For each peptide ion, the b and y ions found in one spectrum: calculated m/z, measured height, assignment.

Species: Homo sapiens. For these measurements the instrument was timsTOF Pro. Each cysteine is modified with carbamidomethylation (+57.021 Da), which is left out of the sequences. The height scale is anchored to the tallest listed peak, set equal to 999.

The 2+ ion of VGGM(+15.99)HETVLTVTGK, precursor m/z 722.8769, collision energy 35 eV
305.1819 = 999 y3;
618.3821 = 565 y6;
404.2504 = 519 y4;
827.3716 = 490 b8;
627.2555 = 481 b6;
717.4505 = 415 y7;
940.4557 = 368 b9;
361.1540 = 311 b4;
728.3032 = 217 b7;
1084.5997 = 207 y10;
818.4982 = 198 y8;
947.5408 = 189 y9;
505.2980 = 94 y5

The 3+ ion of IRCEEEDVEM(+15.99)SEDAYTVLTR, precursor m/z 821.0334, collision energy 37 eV
715.8270 = 999 y12(2+);
823.4672 = 968 y7;
580.7480 = 948 b9(2+);
987.3906 = 938 b16(2+);
409.1791 = 907 b6(2+);
466.6925 = 877 b7(2+);
688.3083 = 866 b5;
697.7817 = 795 b11(2+);
516.2267 = 714 b8(2+);
752.4301 = 714 y6;
559.2657 = 693 b4;
932.3778 = 612 b7;
938.4942 = 612 y8;
654.2657 = 601 b10(2+);
855.3351 = 560 b14(2+);
389.2507 = 550 y3;
488.3191 = 550 y4;
589.3668 = 550 y5;
1160.4888 = 540 b9;
817.3509 = 479 b6;
270.1924 = 459 b2;
1430.6467 = 459 y12;
1301.6042 = 449 y11;
651.3057 = 438 y11(2+);
276.1666 = 428 y2;
1154.5688 = 275 y10;
1031.4463 = 255 b8;
1067.5367 = 102 y9

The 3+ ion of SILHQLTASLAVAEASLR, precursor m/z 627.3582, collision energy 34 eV
646.3519 = 999 y6;
745.4203 = 625 y7;
692.4090 = 417 b6;
579.3250 = 411 b5;
575.3148 = 374 y5;
375.2350 = 368 y3;
793.4567 = 368 b7;
451.2664 = 355 b4;
929.5414 = 337 y9;
816.4574 = 306 y8;
864.4938 = 282 b8;
1135.6470 = 276 b11;
951.5258 = 239 b9;
446.2722 = 165 y4;
1188.6583 = 61 y12